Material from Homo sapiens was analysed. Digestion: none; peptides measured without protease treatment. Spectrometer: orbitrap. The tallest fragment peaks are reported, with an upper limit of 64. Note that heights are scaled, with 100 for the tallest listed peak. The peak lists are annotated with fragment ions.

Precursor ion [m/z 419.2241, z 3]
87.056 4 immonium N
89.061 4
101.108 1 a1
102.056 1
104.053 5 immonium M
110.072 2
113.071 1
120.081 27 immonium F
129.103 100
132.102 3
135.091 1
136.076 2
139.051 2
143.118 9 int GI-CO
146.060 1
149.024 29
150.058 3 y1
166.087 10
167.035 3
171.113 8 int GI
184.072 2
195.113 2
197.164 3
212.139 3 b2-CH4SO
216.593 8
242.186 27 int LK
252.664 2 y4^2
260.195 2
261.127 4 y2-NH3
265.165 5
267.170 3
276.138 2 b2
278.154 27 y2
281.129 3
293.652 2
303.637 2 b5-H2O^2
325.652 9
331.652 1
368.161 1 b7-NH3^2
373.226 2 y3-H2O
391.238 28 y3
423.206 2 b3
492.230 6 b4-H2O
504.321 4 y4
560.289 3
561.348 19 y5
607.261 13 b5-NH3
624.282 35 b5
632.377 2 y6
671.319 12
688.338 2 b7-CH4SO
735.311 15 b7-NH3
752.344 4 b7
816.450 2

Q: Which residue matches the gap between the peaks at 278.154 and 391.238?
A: Gap of 113.084 observed, consistent with residue mass 113.084 for leucine or isoleucine (L/I).

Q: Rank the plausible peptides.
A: KM(ox)FSNAGILKM (confident, 99%)

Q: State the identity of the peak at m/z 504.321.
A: The ion at m/z 504.321 is y4, corresponding to the last 4 residues (ILKM), charge 1+.

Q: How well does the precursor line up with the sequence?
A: Error in ppm: +3.2 (calculated m/z 419.2228).

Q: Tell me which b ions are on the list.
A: b2, b3, b5 and b7.

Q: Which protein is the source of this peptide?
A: Intraflagellar transport protein 88 homolog (IFT88, Q13099), residues 227 to 237.